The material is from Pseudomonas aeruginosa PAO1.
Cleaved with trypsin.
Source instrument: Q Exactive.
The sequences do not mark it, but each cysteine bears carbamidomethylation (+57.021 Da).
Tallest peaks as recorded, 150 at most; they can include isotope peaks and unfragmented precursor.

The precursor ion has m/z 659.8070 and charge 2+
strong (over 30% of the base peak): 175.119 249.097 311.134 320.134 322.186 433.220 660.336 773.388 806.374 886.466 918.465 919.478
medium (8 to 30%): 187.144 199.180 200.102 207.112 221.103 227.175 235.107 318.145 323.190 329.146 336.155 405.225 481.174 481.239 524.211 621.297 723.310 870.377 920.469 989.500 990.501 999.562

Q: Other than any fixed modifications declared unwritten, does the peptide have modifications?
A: Yes, the peptide is modified: oxidation on M9.

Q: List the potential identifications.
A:
1. AYTLFAQSM[Oxidation]DR (0.99)

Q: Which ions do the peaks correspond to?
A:
m/z 175.119: y1 +R
m/z 524.211: y4 +SM[Oxidation]D
m/z 723.310: y6 +AQ
m/z 870.377: y7 +F
m/z 235.107: b2 +AY
m/z 336.155: b3 +T
m/z 806.374: y7-CH4SO
m/z 318.145: b3-H2O
m/z 207.112: a2
Likely co-fragmented peptide: EAQAPSLPSDFR (2+, m/z 659.32): y2 322.186, b3 329.146, y5 621.297, y8 918.465, y9 989.500